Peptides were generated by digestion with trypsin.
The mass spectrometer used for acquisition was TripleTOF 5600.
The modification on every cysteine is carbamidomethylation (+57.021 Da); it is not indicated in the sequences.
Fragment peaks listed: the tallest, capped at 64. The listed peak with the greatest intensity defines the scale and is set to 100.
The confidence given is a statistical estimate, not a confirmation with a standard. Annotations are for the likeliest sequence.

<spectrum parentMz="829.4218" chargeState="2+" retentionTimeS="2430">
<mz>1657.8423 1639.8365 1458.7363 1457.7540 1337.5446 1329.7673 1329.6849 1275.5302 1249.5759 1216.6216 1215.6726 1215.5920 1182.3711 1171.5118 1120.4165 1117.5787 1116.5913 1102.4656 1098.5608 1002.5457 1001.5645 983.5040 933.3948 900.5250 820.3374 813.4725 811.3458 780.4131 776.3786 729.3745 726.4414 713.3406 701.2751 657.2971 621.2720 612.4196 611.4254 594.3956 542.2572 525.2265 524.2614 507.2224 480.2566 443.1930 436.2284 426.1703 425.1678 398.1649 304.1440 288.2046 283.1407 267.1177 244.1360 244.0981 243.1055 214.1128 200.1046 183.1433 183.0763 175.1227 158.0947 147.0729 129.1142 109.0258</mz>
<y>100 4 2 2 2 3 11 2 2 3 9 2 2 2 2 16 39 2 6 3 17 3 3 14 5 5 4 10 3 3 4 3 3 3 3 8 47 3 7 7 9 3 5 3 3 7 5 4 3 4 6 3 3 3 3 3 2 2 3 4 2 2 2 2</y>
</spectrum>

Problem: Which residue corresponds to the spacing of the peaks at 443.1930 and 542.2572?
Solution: Measured gap 99.0642 versus residue mass 99.0684: a match to valine (V).

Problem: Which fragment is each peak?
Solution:
- R immonium, 129.11
- y(1)-NH3, 158.09
- b(2)-H2O, 183.08
- AGA internal, 200.10
- y(2), 288.20
- b(5)-NH3, 426.17
- b(5), 443.19
- b(6)-NH3, 525.23
- b(6), 542.26
- y(5)-NH3, 594.40
- y(5), 611.43
- y(6), 726.44
- y(14)²⁺, 729.37
- y(7), 813.47
- y(8), 900.53
- y(9), 1001.56
- y(10)-H2O, 1098.56
- y(10), 1116.59
- y(11), 1215.67
- y(12), 1329.68
- y(14), 1457.75
- precursor, 1657.84

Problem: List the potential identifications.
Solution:
* EAGANVDTSSDPLLLR	near certain

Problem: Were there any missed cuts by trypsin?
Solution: No missed cleavages.

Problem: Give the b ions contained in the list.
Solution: b5 and b6.

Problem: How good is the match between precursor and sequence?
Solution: theoretical_mz=829.4232; error=-1.7 ppm.

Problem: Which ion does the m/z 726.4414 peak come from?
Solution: The ion at m/z 726.4414 is y(6), corresponding to the last 6 residues (DPLLLR), charge 1+.